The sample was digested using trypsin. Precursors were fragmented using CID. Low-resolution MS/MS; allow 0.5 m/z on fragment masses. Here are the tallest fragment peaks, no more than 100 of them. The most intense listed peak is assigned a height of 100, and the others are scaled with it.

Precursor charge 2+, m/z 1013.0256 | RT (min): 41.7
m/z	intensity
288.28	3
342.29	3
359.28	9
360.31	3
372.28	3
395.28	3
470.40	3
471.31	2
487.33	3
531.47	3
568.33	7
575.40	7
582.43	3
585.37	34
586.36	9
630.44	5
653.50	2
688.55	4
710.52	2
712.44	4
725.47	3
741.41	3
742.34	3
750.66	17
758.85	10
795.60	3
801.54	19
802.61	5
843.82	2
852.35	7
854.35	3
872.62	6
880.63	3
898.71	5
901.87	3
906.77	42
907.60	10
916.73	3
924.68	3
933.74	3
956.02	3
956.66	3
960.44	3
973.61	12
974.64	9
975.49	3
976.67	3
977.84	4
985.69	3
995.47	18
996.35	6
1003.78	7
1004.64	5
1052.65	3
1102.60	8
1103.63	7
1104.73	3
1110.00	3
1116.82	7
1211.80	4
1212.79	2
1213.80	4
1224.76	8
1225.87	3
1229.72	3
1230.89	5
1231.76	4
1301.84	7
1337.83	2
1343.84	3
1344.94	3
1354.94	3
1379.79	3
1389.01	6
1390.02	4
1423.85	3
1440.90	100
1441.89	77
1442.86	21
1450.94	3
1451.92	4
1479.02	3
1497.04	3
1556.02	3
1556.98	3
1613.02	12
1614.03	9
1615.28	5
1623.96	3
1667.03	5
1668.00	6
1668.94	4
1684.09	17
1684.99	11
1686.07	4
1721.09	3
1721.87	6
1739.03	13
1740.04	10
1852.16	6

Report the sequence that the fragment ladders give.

Neutral precursor mass: 2024.037 Da, from m/z 1013.0256 at charge 2+.

The y-ion series, read from the C-terminus, with a start of 19.018 (water plus a proton):
y2 288.28: +269.26 = tentatively L/I + R, order unknown
y3 359.28: +71.00 = A
y5 575.40: +216.12 = tentatively D + T, or E + S, order unknown
y6 688.55: +113.15 = L/I
y7 801.54: +112.99 = L/I
y8 916.73: +115.19 = D
y9 973.61: +56.88 = G
y10 1102.60: +128.99 = E
y12 1343.84: +241.24 = tentatively K/Q + L/I, order unknown
y13 1440.90: +97.06 = P
y15 1613.02: +172.12 = tentatively A + T, or D + G, order unknown
y16 1684.09: +71.07 = A
MH+ exceeds the last y ion by 340.95, corresponding to residues left unassigned

b-ion series, N-terminus onward, starting at 1.007 (a proton):
b ion 470.40: +469.39 = residues left unassigned
b ion 585.37: +114.97 = D
b ion 795.60: +210.23 = tentatively L/I + P, order unknown
b ion 1052.65: +257.05 = tentatively A + W, or C(+57.02) + P, or E + K/Q, or R + T, order unknown
b ion 1224.76: +172.11 = tentatively A + T, or D + G, order unknown
b ion 1337.83: +113.07 = L/I
b ion 1450.94: +113.11 = L/I

Given the precursor mass, the b ion at 470.40 and the y ion at 1613.02 break bonds that are 57.37 apart: G
Given the precursor mass, the b ion at 795.60 and the y ion at 1343.84 break bonds that are 113.39 apart: L/I
Given the precursor mass, the b ion at 795.60 and the y ion at 1102.60 break bonds that are 127.85 apart: K/Q

What the steps support is <340.95>AGDPL(K/Q)EGDLL<216.12>A<269.26>; they leave the rest open. L stands for leucine or isoleucine, which have the same mass.

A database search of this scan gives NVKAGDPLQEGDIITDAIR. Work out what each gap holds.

340.95: NVK, 341.206 by calculation
216.12: TD, 216.075 by calculation
269.26: IR, 269.185 by calculation
Total: 2024.054 Da calculated, 2024.037 Da from the precursor.

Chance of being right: 99%
Fragment ions: y2+ 288.28, y3+ 359.28, y5+ 575.40, y6+ 688.55, y7+ 801.54, y8+ 916.73, y9+ 973.61, y9++ 487.33, y10+ 1102.60, y12+ 1343.84, y13+ 1440.90, y15+ 1613.02, y16+ 1684.09, y17++ 906.77, b5+ 470.40, b6+ 585.37, b8+ 795.60, b10+ 1052.65, b12+ 1224.76, b13+ 1337.83, b14+ 1450.94, y13-NH3+ 1423.85, b4-H2O+ 395.28, b6-NH3+ 568.33, y3+ iso1 360.31, b6+ iso1 586.36, y7+ iso1 802.61, y9+ iso1 974.64, y10+ iso1 1103.63, b12+ iso1 1225.87, y12+ iso1 1344.94, y13+ iso1 1441.89, y15+ iso1 1614.03, y16+ iso1 1684.99